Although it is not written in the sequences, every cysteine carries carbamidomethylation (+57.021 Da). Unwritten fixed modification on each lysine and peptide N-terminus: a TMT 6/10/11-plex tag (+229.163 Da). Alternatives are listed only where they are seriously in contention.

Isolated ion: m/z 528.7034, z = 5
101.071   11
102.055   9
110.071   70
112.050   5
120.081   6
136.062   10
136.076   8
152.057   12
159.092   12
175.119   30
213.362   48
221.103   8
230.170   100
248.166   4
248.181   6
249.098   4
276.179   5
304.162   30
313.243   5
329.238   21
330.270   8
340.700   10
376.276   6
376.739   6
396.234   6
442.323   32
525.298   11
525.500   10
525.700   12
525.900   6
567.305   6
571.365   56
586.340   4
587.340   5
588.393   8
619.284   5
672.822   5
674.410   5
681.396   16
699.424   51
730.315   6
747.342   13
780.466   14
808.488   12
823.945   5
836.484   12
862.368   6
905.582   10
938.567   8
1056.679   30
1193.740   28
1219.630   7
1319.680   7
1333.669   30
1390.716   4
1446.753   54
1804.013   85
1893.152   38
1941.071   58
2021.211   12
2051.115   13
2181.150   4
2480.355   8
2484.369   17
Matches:
* VLEQHKLNKDQWEER (very high)
Calculated monoisotopic mass: 2638.4800 Da; Bonds covered: 13 of 14; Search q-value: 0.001; Source protein: Moesin (MSN, P26038); Residues: 157-171; Precursor neutral mass: 2638.481 Da; Residues the ladder does not order: W12-E13
Ions assigned:
101.071   11 <imm Q>
102.055   9 <imm E>
110.071   70 <imm H>
112.050   5 <unassigned>
120.081   6 <unassigned>
136.062   10 <unassigned>
136.076   8 <unassigned>
152.057   12 <unassigned>
159.092   12 <imm W>
175.119   30 <y1>
213.362   48 <unassigned>
221.103   8 <unassigned>
230.170   100 <whole tag>
248.166   4 <unassigned>
248.181   6 <unassigned>
249.098   4 <unassigned>
276.179   5 <unassigned>
304.162   30 <y2>
313.243   5 <unassigned>
329.238   21 <b1>
330.270   8 <unassigned>
340.700   10 <unassigned>
376.276   6 <unassigned>
376.739   6 <unassigned>
396.234   6 <unassigned>
442.323   32 <b2>
525.298   11 <prec-NH3 5+>
525.500   10 <prec-NH3 5+ 13C>
525.700   12 <prec-NH3 5+ 13C2>
525.900   6 <prec-NH3 5+ 13C3>
567.305   6 <unassigned>
571.365   56 <b3>
586.340   4 <unassigned>
587.340   5 <unassigned>
588.393   8 <unassigned>
619.284   5 <y4>
672.822   5 <unassigned>
674.410   5 <b11 3+>
681.396   16 <unassigned>
699.424   51 <b4>
730.315   6 <y5-NH3>
747.342   13 <y5>
780.466   14 <unassigned>
808.488   12 <a5>
823.945   5 <unassigned>
836.484   12 <b5>
862.368   6 <y6>
905.582   10 <unassigned>
938.567   8 <b10-NH3 2+>
1056.679   30 <unassigned>
1193.740   28 <b6>
1219.630   7 <y7>
1319.680   7 <unassigned>
1333.669   30 <y8>
1390.716   4 <unassigned>
1446.753   54 <y9>
1804.013   85 <y10>
1893.152   38 <b10>
1941.071   58 <y11>
2021.211   12 <b11>
2051.115   13 <y12-H2O>
2181.150   4 <y13-NH3>
2480.355   8 <unassigned>
2484.369   17 <unassigned>

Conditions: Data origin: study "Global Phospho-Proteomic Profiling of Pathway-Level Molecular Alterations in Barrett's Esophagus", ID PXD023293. Species: Homo sapiens. Experimental condition: material: esophageal biopsy; multiplexed: Barrett's esophagus, paired adjacent normal and non-Barrett's control biopsies. Protein cleavage by trypsin. The peptides were measured on Q Exactive HF-X. Fragment m/z values are singly charged equivalents where a charge could be assigned, and as recorded otherwise.